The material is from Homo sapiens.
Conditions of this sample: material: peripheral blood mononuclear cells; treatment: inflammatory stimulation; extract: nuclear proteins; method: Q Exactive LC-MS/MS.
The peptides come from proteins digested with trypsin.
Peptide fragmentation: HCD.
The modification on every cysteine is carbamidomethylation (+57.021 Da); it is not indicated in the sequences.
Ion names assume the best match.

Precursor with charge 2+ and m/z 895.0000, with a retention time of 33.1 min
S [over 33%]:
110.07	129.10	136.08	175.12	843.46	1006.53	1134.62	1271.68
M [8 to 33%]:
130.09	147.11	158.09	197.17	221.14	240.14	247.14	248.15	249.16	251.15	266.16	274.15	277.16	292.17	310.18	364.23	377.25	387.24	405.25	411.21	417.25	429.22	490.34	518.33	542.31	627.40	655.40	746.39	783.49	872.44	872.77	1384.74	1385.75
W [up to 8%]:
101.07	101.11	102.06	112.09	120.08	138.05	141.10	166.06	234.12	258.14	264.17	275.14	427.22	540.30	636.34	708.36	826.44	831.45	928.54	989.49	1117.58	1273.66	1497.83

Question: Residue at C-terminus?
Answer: R (arginine).

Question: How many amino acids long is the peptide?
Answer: A total of 14 residues.

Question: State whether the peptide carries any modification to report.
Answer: No.

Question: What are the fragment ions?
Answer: 175.12 is y1, 417.25 is y3, 843.46 is y7, 1006.53 is y8, 1134.62 is y9, 1271.68 is y10, 636.34 is y10^2, 292.17 is b2, 405.25 is b3, 518.33 is b4, 655.40 is b5, 783.49 is b6, 158.09 is y1-NH3, 826.44 is y7-NH3, 274.15 is b2-H2O, 275.14 is b2-NH3, 387.24 is b3-H2O, 928.54 is b7-H2O, 101.11 is a1, 264.17 is a2, 377.25 is a3, 490.34 is a4, 627.40 is a5, 249.16 is internal-YI-CO, 251.15 is internal-IH, 266.16 is internal-HK, 277.16 is internal-YI, 364.23 is internal-IIH, 427.22 is internal-PSLE, 429.22 is internal-HKY, 540.30 is internal-PSLEL, 542.31 is internal-IHKY, 102.06 is Imm-E, 110.07 is Imm-H, 112.09 is Imm-R-NH3, 136.08 is Imm-Y

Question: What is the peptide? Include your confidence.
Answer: KYIIHKYPSLELER - 99%

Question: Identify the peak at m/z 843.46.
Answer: The ion y7 gives the peak at m/z 843.46; it corresponds to the last 7 residues (PSLELER), charge 1+.

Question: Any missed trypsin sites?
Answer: Yes: after K1 and K6 (2 in all).